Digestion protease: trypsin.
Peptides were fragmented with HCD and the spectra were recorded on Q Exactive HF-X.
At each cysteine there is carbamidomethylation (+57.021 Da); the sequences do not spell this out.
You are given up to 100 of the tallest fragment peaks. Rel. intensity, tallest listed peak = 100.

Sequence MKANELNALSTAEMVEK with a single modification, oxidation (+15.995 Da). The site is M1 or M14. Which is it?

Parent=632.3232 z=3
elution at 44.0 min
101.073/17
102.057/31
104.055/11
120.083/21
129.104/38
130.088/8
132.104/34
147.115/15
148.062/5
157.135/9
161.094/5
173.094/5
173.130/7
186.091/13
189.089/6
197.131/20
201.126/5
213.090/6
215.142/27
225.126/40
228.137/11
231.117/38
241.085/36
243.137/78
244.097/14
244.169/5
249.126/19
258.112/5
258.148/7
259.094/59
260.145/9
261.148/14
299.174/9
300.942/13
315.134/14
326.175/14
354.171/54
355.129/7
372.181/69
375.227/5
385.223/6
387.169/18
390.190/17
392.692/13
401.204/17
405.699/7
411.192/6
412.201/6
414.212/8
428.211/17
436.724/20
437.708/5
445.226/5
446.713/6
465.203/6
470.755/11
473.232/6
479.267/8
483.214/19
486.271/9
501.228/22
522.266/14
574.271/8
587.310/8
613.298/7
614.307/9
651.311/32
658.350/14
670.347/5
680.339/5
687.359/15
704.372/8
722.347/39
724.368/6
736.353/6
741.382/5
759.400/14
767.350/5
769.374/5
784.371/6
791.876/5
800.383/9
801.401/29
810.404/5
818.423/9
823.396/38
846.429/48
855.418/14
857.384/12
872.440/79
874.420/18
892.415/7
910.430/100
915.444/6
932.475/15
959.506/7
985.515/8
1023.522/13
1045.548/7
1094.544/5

Agreement with y6 at 722.347, b8 at 872.440 and y8 at 910.430 is found for M14 but not for M1. Modification site M14, peptide MKANELNALSTAEM(+15.99)VEK.

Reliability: firm, 99%
Ion assignments: 910.43 [y8]; 872.44 [b8]; 846.43 [y8-CH4SO]; 722.35 [y6]; 823.40 [y7]; 129.10 [y1-H2O]; 651.31 [y5]; 102.06 [immonium E]; 801.40 [b7]; 436.72 [b8^2]; 428.21 [b8-NH3^2]; 401.20 [b7^2]; 687.36 [b6]; 147.12 [y1]; 855.42 [b8-NH3]; 522.27 [y4]; 315.13 [int(ANE)]; 759.40 [y7-CH4SO]; 658.35 [y6-CH4SO]; 392.69 [b7-NH3^2]; 1023.52 [y9]; 104.06 [immonium M]; 260.15 [b2]; 614.31 [b12-NH3^2]; 299.17 [int(LNA)]; 587.31 [b11^2]; 574.27 [b5]; 130.09 [y1-NH3]; 985.52 [b9]; 892.42 [y8-H2O]; 258.15 [y2-H2O]; 412.20 [y7^2]; 446.71 [y8-H2O^2]; 784.37 [b7-NH3]; 375.23 [y3]; 1094.54 [y10]; 810.40 [b15^2]; 445.23 [b4]
Likely also present: EFQENEALNNAFTHTK (3+), giving 385.22 [y3]; 486.27 [y4]; 818.42 [y7]; 932.48 [y8]; 1045.55 [y9]